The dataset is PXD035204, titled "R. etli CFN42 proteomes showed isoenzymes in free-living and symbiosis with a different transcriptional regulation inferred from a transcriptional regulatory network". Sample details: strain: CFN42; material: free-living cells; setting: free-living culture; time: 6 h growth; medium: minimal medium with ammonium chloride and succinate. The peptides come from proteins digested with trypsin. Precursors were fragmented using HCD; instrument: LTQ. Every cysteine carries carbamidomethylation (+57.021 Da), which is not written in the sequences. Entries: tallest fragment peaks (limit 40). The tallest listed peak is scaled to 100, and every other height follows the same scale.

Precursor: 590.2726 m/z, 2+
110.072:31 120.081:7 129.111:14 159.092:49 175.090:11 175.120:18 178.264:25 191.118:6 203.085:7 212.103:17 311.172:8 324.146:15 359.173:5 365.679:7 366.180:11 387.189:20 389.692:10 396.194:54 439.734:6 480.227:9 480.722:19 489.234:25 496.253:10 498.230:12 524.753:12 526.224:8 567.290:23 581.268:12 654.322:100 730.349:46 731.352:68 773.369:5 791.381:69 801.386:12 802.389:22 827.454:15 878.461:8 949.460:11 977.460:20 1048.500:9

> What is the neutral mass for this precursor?
1178.531 Da [(m/z − 1.00728) × 2].

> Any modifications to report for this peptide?
None.

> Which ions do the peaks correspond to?
175.120: y1 +R | 496.253: y4 +GTY | 567.290: y5 +A | 654.322: y6 +S | 791.381: y7 +H | 396.194: y7^2 | 977.460: y8 +W | 489.234: y8^2 | 1048.500: y9 +A | 524.753: y9^2 | 203.085: b2 +MA | 526.224: b4 +WH | 773.369: y7-18 | 387.189: y7-18^2 | 480.227: y8-18^2 | 480.722: y8-17^2 | 175.090: a2 | 498.230: a4 | 581.268: p-18^2 | 324.146: WH internal | 110.072: imm. H | 159.092: imm. W

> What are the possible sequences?
MAWHSAGTYR (99%)

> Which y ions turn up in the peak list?
y1, y4, y5, y6, y7, y8 and y9.

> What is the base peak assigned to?
The annotation at m/z 654.322 is y6, which stands for the last 6 residues (SAGTYR), charge 1+.

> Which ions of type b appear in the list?
b2 and b4.